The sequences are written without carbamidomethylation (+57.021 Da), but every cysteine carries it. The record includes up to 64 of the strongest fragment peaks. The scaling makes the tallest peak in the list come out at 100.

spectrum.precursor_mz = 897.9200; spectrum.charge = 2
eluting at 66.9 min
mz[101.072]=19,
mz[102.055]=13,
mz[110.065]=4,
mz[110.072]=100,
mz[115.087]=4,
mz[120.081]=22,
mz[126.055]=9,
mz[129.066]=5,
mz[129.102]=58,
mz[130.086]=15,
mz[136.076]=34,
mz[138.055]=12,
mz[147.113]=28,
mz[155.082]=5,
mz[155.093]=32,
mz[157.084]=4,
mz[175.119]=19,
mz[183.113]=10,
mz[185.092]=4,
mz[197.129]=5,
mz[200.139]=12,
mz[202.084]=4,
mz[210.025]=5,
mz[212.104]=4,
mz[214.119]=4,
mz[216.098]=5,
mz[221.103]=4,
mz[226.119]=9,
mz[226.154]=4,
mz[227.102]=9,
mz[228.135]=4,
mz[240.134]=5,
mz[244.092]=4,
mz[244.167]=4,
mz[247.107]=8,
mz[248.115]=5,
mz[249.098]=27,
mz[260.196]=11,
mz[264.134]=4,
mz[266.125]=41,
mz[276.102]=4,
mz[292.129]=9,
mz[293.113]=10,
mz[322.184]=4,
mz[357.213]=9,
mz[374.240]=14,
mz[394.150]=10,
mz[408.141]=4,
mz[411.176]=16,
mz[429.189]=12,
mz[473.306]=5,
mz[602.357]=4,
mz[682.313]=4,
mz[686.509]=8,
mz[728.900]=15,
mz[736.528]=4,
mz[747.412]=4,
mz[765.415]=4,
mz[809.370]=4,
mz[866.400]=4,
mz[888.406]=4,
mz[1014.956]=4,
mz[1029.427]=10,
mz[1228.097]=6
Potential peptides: {"HQYINEDEYEVNLK as its M+1 isotope": "90%"}
PTMs: none
Calculated monoisotopic mass: 1792.8268 Da
Matched intensity: 66%
Bonds covered: 8 of 13
Protein: Ubiquitin carboxyl-terminal hydrolase 7 (USP7, Q93009)
Protein positions: 1048-1061
Organism: Homo sapiens
Neutral mass: 1793.825 Da (M+1 peak)
Residues whose order the peaks leave open: H1-Q2, I4-E8
What each peak is:
  147.113 y1
  260.196 y2
  374.240 y3
  473.306 y4
  602.357 y5
  765.415 y6
  266.125 b2
  429.189 b3
  1029.427 b8
  129.102 y1-H2O
  130.086 y1-NH3
  357.213 y3-NH3
  747.412 y6-H2O
  248.115 b2-H2O
  249.098 b2-NH3
  411.176 b3-H2O
  888.406 precursor-H2O++
  200.139 internal IN-CO
  214.119 internal VN
  216.098 internal NE-CO
  228.135 internal IN
  244.092 internal NE
  264.134 internal QY-CO
  292.129 internal QY
  293.113 internal EY
  408.141 internal DEY
  101.072 imm(Q)
  102.055 imm(E)
  110.072 imm(H)
  136.076 imm(Y)

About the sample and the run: Organism of origin: Homo sapiens. Experimental condition: material: peripheral blood mononuclear cells; treatment: inflammatory stimulation plus dexamethasone; extract: nuclear proteins; method: Q Exactive LC-MS/MS. Proteins were digested with trypsin. MS/MS fragmentation: HCD.